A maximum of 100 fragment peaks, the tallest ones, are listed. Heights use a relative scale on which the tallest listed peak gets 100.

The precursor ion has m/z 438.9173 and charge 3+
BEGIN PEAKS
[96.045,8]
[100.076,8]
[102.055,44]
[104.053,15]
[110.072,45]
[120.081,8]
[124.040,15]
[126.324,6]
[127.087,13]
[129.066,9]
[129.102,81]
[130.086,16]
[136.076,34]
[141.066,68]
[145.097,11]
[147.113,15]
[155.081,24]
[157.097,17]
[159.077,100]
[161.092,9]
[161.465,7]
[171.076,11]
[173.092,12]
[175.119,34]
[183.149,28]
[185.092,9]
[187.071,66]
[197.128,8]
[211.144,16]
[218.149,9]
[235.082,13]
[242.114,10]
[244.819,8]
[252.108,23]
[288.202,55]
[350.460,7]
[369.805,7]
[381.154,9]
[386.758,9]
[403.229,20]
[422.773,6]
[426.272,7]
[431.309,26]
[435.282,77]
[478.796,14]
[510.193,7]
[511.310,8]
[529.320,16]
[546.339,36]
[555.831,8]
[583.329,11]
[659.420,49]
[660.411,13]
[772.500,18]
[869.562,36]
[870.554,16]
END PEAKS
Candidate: GEATSPLIDKKR, 99%
Mods: none
Formula: C56H99N17O19
Monoisotopic mass: 1313.7303 Da
Explained intensity: 43%
Cleavages seen: 9 of 11
Order not fixed by the main ion series: G1-E2
Interpreted peaks:
102.06 imm. E
159.08 a(2)
175.12 y(1)
187.07 b(2)
386.76 y(6)++
426.27 y(7)-H2O++
431.31 y(3)
435.28 y(7)++
478.80 y(8)++
529.32 y(9)++
546.34 y(4)
555.83 y(10)-H2O++
659.42 y(5)
772.50 y(6)
869.56 y(7)

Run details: The proteins underwent trypsin digestion. Tandem mass spectra were obtained on Q Exactive by means of HCD fragmentation.